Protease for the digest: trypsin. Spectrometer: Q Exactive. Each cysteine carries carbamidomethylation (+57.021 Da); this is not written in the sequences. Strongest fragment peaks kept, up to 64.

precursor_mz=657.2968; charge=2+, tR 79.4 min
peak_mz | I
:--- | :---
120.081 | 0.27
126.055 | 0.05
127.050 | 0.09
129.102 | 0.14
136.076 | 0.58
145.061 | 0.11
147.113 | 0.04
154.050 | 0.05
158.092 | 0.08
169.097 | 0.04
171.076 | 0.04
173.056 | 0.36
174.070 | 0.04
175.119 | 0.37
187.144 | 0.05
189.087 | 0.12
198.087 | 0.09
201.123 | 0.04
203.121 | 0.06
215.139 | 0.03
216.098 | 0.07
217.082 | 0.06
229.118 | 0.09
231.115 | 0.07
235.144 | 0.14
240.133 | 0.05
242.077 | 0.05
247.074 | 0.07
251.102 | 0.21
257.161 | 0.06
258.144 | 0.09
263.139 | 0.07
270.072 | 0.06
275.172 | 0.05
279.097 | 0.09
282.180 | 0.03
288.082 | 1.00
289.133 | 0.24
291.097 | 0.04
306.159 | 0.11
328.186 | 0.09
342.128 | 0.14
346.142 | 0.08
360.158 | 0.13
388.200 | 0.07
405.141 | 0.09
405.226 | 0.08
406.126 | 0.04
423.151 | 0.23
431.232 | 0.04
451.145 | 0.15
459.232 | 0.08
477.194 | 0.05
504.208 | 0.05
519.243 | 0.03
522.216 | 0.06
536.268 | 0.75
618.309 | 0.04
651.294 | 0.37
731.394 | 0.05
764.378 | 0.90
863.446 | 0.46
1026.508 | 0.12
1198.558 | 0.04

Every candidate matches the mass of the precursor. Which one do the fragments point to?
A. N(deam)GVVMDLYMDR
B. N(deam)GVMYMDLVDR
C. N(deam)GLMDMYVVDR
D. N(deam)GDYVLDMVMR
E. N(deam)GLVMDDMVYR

Answer: D
Matched b and y fragment ions: 3 for A, 3 for B, 3 for C, 12 for D and 3 for E.

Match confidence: 99%
Marked peaks: 136.076 (immonium Y); 145.061 (a2); 158.092 (y1-NH3); 173.056 (b2); 175.119 (y1); 201.123 (int LD-CO); 203.121 (int MV-CO); 229.118 (int LD); 231.115 (int MV); 235.144 (int YV-CO); 247.074 (int DM); 251.102 (int DY-CO); 263.139 (int YV); 270.072 (b3-H2O); 279.097 (int DY); 288.082 (b3); 289.133 (y2-NH3); 306.159 (y2); 328.186 (int VLD); 346.142 (int DMV); 360.158 (int LDM); 388.200 (y3-NH3); 405.226 (y3); 423.151 (a4); 451.145 (b4); 519.243 (y4-NH3); 536.268 (y4); 651.294 (y5); 764.378 (y6); 863.446 (y7); 1026.508 (y8); 1198.558 (y10)